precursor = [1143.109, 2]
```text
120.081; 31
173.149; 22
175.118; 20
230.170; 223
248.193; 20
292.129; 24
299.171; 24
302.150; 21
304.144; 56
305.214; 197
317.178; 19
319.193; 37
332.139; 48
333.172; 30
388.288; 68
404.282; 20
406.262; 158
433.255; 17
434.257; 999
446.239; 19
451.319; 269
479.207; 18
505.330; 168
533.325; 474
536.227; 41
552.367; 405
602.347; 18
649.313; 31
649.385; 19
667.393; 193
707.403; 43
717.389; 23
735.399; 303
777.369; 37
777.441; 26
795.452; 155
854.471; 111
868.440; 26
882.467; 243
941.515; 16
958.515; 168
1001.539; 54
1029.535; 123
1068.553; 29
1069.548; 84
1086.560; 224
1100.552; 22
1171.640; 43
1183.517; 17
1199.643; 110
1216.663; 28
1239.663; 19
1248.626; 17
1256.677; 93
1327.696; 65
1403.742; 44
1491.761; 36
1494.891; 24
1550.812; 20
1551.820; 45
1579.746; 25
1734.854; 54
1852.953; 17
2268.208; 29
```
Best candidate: [TMTpro]-EVW[Oxidation]FFGLQYQDTK[TMTpro] (0.90)
Modified residues: a TMTpro tag on the N-terminus, oxidation on W3 and a TMTpro tag on K13
Formula: C96[13C]14H159N19[15N]4O29
Matched intensity: 83%
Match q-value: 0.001
From protein: Moesin (Msn, P26041)
Precursor neutral mass: 2284.203 Da
Order not fixed by the main ion series: none
Fragment annotation:
F immonium	120.081
int(QY)	292.129
int(GLQ)	299.171
int(VW[Oxidation])	302.150
whole tag	305.214
a1	406.262
b1	434.257
int(FGLQ)	446.239
y1	451.319
a2	505.330
b2	533.325
y2	552.367
y3-H2O	649.385
y3	667.393
a3	707.403
b3-H2O	717.389
b3	735.399
y4-H2O	777.441
y4	795.452
a4	854.471
y11-NH3++	868.440
b4	882.467
y5	958.515
a5	1001.539
b5	1029.535
b6-H2O	1068.553
y6-NH3	1069.548
b6	1086.560
a7	1171.640
b7	1199.643
y8-NH3	1239.663
y8	1256.677
b8	1327.696
y9	1403.742
y10	1550.812

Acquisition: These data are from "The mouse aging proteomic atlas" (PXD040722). In terms of species, the sample is from Mus musculus. Sample conditions: strain: C57BL/6J; genotype: wild type; mixed in run: ages 6, 15, 24 and 30 months. Enzyme: trypsin. The instrument was Orbitrap Fusion Lumos.